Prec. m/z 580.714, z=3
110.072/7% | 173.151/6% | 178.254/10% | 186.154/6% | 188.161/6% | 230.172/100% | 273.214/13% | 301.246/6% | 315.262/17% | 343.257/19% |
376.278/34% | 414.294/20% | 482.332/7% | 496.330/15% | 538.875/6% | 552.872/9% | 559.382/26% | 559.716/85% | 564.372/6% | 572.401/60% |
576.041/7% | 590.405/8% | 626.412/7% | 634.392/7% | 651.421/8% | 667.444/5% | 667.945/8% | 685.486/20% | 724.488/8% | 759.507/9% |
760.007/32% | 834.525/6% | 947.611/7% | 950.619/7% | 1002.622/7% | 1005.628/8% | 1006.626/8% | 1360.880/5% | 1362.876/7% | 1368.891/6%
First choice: (+229.16)-LAM(+15.99)HK(+229.16)LPVK(+229.16) 0.99
Mods: a TMT 6/10/11-plex tag on the N-terminus, oxidation on M3, a TMT 6/10/11-plex tag on K5 and a TMT 6/10/11-plex tag on K9
Formula: C72[13C]12H145N16[15N]3O17S
Calculated monoisotopic mass: 1739.1100 Da
Bonds covered: 6 of 8
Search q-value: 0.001
Protein: Large ribosomal subunit protein uL16 (rplP, B8G1X3)
Position in protein: 120-128
Protein's organism: Desulfitobacterium hafniense
Observed mass: 1739.120 Da
Peak identities:
| m/z | ion |
|---|---|
| 376.278 | y1 |
| 572.401 | y3 |
| 685.486 | y4 |
| 590.405 | y6(2+) |
| 343.257 | b1 |
| 414.294 | b2 |
| 634.392 | b4-64 |
| 315.262 | a1 |
| 559.382 | precursor-64(3+) |
| 110.072 | imm(H) |
| 230.172 | intact tag |

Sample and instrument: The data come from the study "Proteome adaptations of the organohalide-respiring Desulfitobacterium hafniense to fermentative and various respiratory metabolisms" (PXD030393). Taxonomy: Desulfitobacterium hafniense DCB-2. Sample conditions: strain: DCB-2; material: cells; extract: OFF-Gel peptide fraction; fraction: 12. Cleaved with trypsin. MS2 spectra: HCD, acquired on Orbitrap Fusion Lumos.